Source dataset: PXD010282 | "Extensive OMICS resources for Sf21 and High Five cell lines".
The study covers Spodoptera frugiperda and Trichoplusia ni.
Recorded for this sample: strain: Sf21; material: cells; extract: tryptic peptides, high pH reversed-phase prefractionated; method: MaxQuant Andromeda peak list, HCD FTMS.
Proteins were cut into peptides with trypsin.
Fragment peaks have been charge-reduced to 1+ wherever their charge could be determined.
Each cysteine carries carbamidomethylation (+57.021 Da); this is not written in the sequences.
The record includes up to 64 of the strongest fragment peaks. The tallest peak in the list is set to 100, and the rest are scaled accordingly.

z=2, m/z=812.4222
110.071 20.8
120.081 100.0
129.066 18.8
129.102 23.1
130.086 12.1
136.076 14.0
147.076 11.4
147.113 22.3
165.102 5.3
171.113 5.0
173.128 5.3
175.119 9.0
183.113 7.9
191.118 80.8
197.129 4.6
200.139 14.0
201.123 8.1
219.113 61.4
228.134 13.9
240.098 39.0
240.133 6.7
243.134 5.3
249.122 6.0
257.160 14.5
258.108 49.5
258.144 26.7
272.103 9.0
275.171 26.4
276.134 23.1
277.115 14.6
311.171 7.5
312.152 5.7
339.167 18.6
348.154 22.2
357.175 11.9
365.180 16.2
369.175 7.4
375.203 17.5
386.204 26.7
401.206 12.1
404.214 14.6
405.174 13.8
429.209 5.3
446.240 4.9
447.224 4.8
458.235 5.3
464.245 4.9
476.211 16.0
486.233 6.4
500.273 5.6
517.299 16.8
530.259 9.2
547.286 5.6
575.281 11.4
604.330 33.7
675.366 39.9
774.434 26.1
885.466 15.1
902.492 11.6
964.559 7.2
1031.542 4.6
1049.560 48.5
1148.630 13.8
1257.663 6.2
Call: AFEQVFQVASLEQK (confident)
Modifications: none
Error: -0.4 ppm
Matched intensity: 83%
Backbone bonds with an ion: 12 of 13
Organism: Spodoptera frugiperda
Order not fixed by the main ion series: A1-F2
Fragment matches: F immonium = 120.081, a2 = 191.118, b2 = 219.113, int(EQ) = 258.108, y9 = 1049.560, y6 = 675.366, int(EQ-H2O) = 240.098, y5 = 604.330, y2-NH3 = 258.144, y3-H2O = 386.204, y2 = 275.171, y7 = 774.434, int(FQ) = 276.134, y1-H2O = 129.102, y1 = 147.113, b3 = 348.154, int(EQV-H2O) = 339.167, int(QVF) = 375.203, y4 = 517.299, b4 = 476.211, y8-NH3 = 885.466, y3 = 404.214, int(FE) = 277.115, y2-H2O = 257.160, int(QV-CO) = 200.139, int(QV) = 228.134, y10 = 1148.630, int(FEQ) = 405.174, y1-NH3 = 130.086, int(EQV) = 357.175, y8 = 902.492, b5 = 575.281, int(SL) = 201.123, int(SL-H2O) = 183.113, int(FE-CO) = 249.122, y4-NH3 = 500.273, a5 = 547.286, int(LE) = 243.134, int(SL-CO) = 173.128, int(VA) = 171.113, int(FQVA) = 446.240, y9-H2O = 1031.542